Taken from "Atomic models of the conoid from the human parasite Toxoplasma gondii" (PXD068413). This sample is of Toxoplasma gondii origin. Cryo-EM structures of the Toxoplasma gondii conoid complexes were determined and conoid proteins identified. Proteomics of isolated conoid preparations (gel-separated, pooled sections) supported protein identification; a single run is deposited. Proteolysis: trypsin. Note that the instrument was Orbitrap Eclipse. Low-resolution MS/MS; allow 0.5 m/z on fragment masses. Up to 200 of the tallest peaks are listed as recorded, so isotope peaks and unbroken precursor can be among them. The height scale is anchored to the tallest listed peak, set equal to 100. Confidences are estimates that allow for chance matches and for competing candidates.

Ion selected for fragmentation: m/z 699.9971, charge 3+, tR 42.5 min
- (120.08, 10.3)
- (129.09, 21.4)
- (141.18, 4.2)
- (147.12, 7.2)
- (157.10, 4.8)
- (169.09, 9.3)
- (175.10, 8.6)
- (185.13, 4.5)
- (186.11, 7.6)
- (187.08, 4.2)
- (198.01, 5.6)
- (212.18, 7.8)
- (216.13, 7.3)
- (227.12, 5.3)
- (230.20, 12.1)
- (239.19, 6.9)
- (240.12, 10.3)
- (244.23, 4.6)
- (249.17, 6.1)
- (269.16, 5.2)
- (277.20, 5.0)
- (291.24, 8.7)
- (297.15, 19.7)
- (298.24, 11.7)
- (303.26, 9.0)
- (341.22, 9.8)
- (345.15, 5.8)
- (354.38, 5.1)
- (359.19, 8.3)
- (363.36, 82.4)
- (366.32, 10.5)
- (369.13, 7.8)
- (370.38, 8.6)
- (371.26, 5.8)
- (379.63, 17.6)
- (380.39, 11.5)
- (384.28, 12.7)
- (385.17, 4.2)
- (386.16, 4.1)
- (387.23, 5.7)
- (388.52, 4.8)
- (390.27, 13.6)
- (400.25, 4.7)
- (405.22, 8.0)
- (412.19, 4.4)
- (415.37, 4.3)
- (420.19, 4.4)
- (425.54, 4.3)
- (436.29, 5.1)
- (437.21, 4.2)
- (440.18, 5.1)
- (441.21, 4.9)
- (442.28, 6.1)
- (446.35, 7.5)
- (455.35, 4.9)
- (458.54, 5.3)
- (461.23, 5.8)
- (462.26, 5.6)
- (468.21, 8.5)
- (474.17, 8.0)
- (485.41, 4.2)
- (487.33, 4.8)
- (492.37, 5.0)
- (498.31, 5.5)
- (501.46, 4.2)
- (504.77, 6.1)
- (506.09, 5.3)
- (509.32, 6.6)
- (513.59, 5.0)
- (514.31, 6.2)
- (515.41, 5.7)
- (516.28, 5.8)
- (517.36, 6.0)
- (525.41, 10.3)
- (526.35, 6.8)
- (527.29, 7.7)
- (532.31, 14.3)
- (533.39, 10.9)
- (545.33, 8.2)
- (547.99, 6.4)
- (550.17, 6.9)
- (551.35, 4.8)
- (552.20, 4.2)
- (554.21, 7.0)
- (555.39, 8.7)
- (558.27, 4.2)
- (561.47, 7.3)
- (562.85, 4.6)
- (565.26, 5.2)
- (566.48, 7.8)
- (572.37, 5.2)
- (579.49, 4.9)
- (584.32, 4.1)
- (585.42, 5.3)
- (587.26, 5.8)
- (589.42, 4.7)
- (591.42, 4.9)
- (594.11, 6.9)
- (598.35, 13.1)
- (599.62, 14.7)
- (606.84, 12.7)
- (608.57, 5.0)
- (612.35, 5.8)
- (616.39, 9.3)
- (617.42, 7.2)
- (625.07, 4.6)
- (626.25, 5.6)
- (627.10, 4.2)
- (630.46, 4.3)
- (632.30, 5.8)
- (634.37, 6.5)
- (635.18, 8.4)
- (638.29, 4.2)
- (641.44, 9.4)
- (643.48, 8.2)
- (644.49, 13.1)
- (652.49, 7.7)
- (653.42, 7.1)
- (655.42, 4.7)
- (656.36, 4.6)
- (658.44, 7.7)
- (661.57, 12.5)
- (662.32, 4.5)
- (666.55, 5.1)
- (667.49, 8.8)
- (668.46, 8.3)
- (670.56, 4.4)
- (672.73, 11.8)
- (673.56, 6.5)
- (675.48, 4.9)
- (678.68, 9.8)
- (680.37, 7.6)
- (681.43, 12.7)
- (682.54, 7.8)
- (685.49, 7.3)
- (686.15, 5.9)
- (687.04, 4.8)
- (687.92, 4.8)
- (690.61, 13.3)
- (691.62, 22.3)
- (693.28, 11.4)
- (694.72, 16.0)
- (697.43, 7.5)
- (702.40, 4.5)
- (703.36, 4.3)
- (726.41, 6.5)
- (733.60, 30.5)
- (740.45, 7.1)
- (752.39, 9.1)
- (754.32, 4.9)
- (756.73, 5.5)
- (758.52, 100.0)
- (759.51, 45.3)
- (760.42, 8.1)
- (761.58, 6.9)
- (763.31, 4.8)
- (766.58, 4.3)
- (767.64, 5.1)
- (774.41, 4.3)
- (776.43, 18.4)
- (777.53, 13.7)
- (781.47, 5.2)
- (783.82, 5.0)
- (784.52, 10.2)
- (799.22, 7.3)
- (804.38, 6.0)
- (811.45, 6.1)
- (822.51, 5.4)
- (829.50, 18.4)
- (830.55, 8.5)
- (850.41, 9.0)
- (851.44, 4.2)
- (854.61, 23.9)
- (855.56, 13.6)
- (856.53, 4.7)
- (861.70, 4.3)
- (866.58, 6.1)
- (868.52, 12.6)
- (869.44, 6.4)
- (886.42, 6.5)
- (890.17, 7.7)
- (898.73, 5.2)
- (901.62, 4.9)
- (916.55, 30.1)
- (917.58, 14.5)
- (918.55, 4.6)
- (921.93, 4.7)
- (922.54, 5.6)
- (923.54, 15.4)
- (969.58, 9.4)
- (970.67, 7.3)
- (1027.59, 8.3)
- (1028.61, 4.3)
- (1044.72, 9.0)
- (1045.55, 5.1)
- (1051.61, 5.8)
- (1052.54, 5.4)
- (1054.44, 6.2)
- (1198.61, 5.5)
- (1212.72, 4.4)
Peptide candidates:
1) GATM[+15.9949]SSFTSPAQSAPEAAVGSK - high
Mods: oxidation on M4; Monoisotopic mass: 2096.9684 Da; Mass error: +0.5 ppm; Bonds covered: 11 of 21; Source protein: Uncharacterized protein (TGME49_227000, S8F125); Protein positions: 221-242; Observed mass: 2096.969 Da
Peaks accounted for:
- 758.52: y8
- 759.51: y8 13C
- 916.55: y10
- 129.09: b2
- 829.50: y9
- 917.58: y10 13C
- 532.31: y6
- 390.27: y4
- 606.84: y13++
- 230.20: b3
- 120.08: imm F
- 1044.72: y11
- 291.24: y3
- 830.55: y9 13C
- 1027.59: y11-NH3
- 359.19: b4-H2O
- 147.12: y1
- 886.42: b9
- 1054.44: b11
- 1045.55: y11 13C
- 1212.72: y13
- 1028.61: y11-NH3 13C